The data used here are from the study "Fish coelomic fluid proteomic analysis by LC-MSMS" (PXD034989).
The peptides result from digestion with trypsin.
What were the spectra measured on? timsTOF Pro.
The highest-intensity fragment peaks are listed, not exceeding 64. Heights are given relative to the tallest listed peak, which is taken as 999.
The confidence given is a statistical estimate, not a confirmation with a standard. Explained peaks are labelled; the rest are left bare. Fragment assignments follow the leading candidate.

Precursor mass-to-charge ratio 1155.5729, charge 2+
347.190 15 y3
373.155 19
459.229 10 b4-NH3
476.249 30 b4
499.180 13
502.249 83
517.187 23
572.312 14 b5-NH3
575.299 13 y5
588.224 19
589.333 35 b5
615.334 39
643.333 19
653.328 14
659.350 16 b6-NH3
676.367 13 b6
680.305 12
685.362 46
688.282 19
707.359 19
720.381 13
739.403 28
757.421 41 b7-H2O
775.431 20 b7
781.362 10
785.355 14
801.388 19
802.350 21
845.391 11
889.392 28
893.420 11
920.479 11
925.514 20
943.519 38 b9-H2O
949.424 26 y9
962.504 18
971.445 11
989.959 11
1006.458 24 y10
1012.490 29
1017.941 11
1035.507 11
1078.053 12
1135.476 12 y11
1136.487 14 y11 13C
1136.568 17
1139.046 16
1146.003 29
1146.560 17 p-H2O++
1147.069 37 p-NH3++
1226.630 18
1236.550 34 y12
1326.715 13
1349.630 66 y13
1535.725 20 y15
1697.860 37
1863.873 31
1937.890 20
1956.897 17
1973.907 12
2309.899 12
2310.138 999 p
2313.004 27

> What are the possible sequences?
QSIFISVSVLTEGGGEMVEAEK
Confidence: 99%

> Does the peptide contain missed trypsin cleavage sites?
Missed cleavages: none.

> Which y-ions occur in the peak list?
y3, y5, y9, y10, y11, y12, y13 and y15.